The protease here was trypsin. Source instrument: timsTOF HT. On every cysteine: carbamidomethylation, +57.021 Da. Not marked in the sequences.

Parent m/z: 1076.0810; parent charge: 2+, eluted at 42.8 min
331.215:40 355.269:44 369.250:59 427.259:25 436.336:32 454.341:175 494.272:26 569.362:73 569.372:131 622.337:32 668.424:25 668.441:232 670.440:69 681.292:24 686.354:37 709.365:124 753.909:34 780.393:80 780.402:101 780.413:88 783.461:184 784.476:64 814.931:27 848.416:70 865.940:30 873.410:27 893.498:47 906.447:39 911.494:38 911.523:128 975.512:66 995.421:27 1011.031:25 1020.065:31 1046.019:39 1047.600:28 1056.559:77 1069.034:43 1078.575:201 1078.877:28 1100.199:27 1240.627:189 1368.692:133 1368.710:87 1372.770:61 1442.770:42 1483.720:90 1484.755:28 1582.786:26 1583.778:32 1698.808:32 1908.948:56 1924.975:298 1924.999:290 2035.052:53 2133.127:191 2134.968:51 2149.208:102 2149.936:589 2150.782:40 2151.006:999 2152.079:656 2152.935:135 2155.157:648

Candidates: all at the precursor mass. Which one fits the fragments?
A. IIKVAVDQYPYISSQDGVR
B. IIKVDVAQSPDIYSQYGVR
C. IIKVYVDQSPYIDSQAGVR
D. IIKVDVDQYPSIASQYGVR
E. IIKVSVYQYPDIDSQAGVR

Which one? D, IIKVDVDQYPSIASQYGVR. b and y ions with a match: 4 for A, 12 for B, 4 for C, 18 for D and 4 for E.

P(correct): 0.99
Peak labels: 331.215: y3, 494.272: y4, 622.337: y5, 709.365: y6, 780.402: y7, 893.498: y8, 1240.627: y11, 1368.692: y12, 1483.720: y13, 1582.786: y14, 1924.975: y17, 355.269: b3, 454.341: b4, 569.362: b5, 668.441: b6, 783.461: b7, 911.523: b8, 1442.770: b13, 1011.031: y18-NH3++, 436.336: b4-H2O, 1056.559: b9-H2O, 1583.778: y14 M+1